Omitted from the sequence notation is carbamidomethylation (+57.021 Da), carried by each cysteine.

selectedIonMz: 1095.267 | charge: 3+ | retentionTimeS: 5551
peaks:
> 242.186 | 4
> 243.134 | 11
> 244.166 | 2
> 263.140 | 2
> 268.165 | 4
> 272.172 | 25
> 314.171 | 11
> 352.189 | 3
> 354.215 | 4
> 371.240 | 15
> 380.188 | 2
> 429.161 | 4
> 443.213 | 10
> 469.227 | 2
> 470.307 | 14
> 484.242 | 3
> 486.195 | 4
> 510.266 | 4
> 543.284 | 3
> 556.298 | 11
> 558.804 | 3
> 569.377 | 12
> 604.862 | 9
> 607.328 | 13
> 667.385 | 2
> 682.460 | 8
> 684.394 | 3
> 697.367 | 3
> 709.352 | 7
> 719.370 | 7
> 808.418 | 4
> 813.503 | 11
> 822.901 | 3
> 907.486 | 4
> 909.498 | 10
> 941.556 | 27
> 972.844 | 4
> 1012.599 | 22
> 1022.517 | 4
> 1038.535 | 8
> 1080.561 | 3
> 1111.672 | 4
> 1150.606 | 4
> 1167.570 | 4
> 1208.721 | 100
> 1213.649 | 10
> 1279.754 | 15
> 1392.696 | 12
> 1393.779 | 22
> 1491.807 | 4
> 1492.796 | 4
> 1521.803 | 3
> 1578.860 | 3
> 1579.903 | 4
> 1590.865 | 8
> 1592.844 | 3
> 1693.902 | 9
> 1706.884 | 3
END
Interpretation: LEAELKPGAPLSGEVVDGQNAPVAGAMLVVVPR
P(correct): 99%
Other candidates: none
Mods: none; Elemental formula: C145H243N39O45S; Explained intensity: 70%; Source protein: Carboxypeptidase regulatory-like domain-containing protein (MXAN_4396, Q1D454); Residues: 573-605; Protein's organism: Myxococcus xanthus; Precursor neutral mass: 3282.779 Da; Order not shown by the fragments: L1-E2, P7-A9, P10-V15, G18-N20, G25-A26, P32-R33
Peak annotations: internal LK = 242.19; b2 = 243.13; internal APV = 268.17; y2 = 272.17; b3 = 314.17; y3-NH3 = 354.22; y3 = 371.24; b4 = 443.21; y4 = 470.31; internal PLSGE = 484.24; b5 = 556.30; y5 = 569.38; y12²⁺ = 604.86; y6 = 682.46; b6 = 684.39; y7 = 813.50; b9 = 909.50; y9 = 941.56; y10 = 1012.60; b21²⁺ = 1038.54; y11 = 1111.67; y12 = 1208.72; y13 = 1279.75; b15 = 1491.81; y16 = 1578.86; b16 = 1590.87; y17 = 1693.90

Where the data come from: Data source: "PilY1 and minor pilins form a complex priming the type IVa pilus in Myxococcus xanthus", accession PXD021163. The specimen is from Myxococcus xanthus DK 1622. Sample conditions: strain: DK1622 derivative. The protease used was trypsin. Note that the instrument was Q Exactive.